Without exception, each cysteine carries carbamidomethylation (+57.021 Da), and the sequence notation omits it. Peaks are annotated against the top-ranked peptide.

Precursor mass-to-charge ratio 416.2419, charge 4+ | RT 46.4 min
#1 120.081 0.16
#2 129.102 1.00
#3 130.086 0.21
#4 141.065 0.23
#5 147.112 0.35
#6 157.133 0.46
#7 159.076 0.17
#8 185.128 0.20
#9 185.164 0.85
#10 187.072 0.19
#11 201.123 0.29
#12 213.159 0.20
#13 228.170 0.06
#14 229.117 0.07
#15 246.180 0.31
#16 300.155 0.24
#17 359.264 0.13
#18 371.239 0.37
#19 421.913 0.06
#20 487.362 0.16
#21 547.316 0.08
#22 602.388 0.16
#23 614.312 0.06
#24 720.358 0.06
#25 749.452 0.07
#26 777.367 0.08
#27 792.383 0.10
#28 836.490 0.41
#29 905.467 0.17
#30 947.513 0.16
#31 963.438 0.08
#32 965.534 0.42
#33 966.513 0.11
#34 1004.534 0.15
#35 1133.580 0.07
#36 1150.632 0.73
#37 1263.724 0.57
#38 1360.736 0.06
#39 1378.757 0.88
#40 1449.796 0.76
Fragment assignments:
m/z 120.081: immonium F
m/z 129.102: y1-H2O
m/z 130.086: y1-NH3
m/z 147.112: y1
m/z 157.133: internal LA-CO
m/z 159.076: internal AD-CO
m/z 185.128: internal LA
m/z 185.164: a2
m/z 187.072: internal AD
m/z 201.123: internal DL-CO
m/z 213.159: b2
m/z 228.170: y2-H2O
m/z 229.117: internal DL
m/z 246.180: y2
m/z 300.155: internal LAD
m/z 359.264: y3
m/z 421.913: y11+++
m/z 487.362: y4
m/z 547.316: y9++
m/z 602.388: y5
m/z 749.452: y6
m/z 836.490: y7
m/z 947.513: y8-H2O
m/z 965.534: y8
m/z 1150.632: y10
m/z 1263.724: y11
m/z 1360.736: y12-H2O
m/z 1378.757: y12
m/z 1449.796: y13
Likeliest peptide: VLADLGKESFDKIVK - secure
Calculated monoisotopic mass: 1660.9400 Da
Error: -0.9 ppm
Intensity explained: 87%
Backbone bonds with an ion: 13 of 14
Taxon: Sordaria macrospora
Measured neutral mass: 1660.938 Da

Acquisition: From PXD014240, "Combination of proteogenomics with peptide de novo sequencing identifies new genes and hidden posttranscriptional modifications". The sample was prepared from Sordaria macrospora. Sample details: strain: R19027 (wild type); genotype: wild type; genome: PRJNA391581; material: mycelium; time: 7 days; medium: BMM liquid medium; method: trypsin digestion, pH 8. Proteins were proteolysed with trypsin.